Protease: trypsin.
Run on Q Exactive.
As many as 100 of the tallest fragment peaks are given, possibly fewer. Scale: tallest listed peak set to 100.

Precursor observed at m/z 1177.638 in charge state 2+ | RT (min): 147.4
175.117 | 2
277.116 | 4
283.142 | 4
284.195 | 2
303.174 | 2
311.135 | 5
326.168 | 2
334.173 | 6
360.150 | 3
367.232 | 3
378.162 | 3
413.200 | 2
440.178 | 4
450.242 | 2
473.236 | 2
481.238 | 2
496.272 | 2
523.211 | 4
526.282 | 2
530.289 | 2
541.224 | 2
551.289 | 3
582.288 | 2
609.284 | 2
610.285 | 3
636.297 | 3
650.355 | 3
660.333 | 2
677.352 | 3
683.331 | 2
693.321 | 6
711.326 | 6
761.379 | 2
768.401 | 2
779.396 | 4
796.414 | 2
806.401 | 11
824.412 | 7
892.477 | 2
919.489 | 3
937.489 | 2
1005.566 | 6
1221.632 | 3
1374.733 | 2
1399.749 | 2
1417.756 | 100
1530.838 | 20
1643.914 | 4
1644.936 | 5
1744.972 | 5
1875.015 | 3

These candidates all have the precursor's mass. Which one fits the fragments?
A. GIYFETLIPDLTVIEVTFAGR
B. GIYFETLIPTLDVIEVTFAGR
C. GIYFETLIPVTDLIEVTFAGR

Option C, GIYFETLIPVTDLIEVTFAGR. Ion types: b and y; matched: 17 for A, 17 for B and 19 for C.

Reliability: 99%
Peak identities: 1417.756 y13; 1530.838 y14; 806.401 b7-H2O; 824.412 b7; 334.173 b3; 711.326 b6; 693.321 b6-H2O; 1005.566 y9; 1744.972 y16; 311.135 int. YF; 440.178 int. YFE; 1643.914 y15; 283.142 int. YF-CO; 779.396 y7; 277.116 int. FE; 650.355 y6; 360.150 int. FET-H2O; 1221.632 y11; 919.489 b8-H2O; 610.285 b5; 551.289 y5; 378.162 int. FET; 526.282 int. PVTDL; 683.331 a6; 796.414 a7; 937.489 b8; 303.174 y3; 481.238 b4; 582.288 a5; 413.200 int. PVTD; 1399.749 y13-H2O; 892.477 y8; 450.242 y4; 175.117 y1; 541.224 int. YFET; 761.379 y7-H2O